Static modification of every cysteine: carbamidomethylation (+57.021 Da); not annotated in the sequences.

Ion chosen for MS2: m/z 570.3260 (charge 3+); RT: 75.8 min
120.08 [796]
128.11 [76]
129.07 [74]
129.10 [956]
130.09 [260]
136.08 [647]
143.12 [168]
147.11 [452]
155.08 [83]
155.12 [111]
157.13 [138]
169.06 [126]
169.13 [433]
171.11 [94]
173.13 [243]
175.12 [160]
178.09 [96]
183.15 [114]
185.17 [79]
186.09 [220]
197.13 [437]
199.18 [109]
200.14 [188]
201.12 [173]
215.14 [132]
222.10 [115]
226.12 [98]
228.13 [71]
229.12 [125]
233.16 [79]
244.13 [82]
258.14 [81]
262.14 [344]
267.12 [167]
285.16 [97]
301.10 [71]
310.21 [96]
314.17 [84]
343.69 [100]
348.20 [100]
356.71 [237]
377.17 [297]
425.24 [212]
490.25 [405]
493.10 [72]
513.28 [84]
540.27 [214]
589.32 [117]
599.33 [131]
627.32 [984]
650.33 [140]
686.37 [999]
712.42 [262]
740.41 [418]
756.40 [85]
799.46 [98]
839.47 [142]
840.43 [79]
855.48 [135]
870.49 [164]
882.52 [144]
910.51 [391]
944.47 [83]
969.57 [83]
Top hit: IRENNIVAIPVIDDK, very strong, 99%
PTMs: none | Calculated mass: 1707.9519 Da | Error: +2.5 ppm | Intensity explained: 54% | Bonds covered: 11 of 14 | Measured neutral mass: 1707.956 Da | Residues the ladder does not order: I1-N4
Identified fragments:
m/z 147.11: y1
m/z 262.14: y2
m/z 377.17: y3
m/z 490.25: y4
m/z 589.32: y5
m/z 686.37: y6
m/z 343.69: y6++
m/z 799.46: y7
m/z 870.49: y8
m/z 969.57: y9
m/z 513.28: b4
m/z 627.32: b5
m/z 314.17: b5++
m/z 740.41: b6
m/z 839.47: b7
m/z 910.51: b8
m/z 129.10: y1-H2O
m/z 130.09: y1-NH3
m/z 244.13: y2-H2O
m/z 599.33: a5
m/z 712.42: a6
m/z 882.52: a8
m/z 310.21: int IPV
m/z 425.24: int PVID
m/z 540.27: int PVIDD

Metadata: Recorded for this sample: organism: Clostridium kluyveri-dominated enrichment culture; material: cell pellet; medium: mineral medium. The protein sample was treated with trypsin for digestion. Spectra from Q Exactive, fragmentation method HCD.